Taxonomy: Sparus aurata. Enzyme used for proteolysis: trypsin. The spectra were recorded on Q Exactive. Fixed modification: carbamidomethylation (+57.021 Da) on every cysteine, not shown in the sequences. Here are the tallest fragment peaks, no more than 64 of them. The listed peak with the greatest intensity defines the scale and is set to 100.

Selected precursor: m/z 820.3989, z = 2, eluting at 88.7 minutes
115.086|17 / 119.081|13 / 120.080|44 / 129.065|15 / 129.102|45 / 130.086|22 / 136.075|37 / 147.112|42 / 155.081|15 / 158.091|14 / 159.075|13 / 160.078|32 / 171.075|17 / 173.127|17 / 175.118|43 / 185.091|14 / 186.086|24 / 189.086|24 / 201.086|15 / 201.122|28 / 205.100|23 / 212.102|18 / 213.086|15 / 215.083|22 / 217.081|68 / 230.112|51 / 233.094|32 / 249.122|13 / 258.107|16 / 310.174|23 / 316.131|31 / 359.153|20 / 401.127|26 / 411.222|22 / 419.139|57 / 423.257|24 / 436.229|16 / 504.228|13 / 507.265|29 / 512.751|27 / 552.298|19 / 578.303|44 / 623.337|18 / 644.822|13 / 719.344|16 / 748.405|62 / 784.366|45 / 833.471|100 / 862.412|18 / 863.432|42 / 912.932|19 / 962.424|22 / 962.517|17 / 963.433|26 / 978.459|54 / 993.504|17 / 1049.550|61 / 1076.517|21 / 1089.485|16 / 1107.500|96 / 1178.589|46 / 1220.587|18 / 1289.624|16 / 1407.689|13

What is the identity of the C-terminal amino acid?
Lysine (K)

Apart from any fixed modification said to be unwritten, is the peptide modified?
No.

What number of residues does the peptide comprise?
It contains 14 residues.

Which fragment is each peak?
147.112 = y1, 310.174 = y2, 423.257 = y3, 552.298 = y4, 623.337 = y5, 833.471 = y7, 962.517 = y8, 1049.550 = y9, 1178.589 = y10, 1407.689 = y12, 233.094 = b2, 129.102 = y1-H2O, 130.086 = y1-NH3, 1289.624 = y11-NH3, 644.822 = y11-H2O++, 215.083 = b2-H2O, 316.131 = b3-H2O, 205.100 = a2, 359.153 = TQE internal, 411.222 = EPLA internal, 136.075 = immonium Y

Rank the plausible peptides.
MTTQESEPLAELYK
Match confidence: 0.99

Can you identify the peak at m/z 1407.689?
That's y12 at m/z 1407.689, in other words the last 12 residues (TQESEPLAELYK), charge 1+.

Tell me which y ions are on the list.
y1, y2, y3, y4, y5, y7, y8, y9, y10 and y12.

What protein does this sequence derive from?
D-arabinitol 2-dehydrogenase [ribulose-forming] (zgc:113054, A0A671XF61), residues 67 to 80.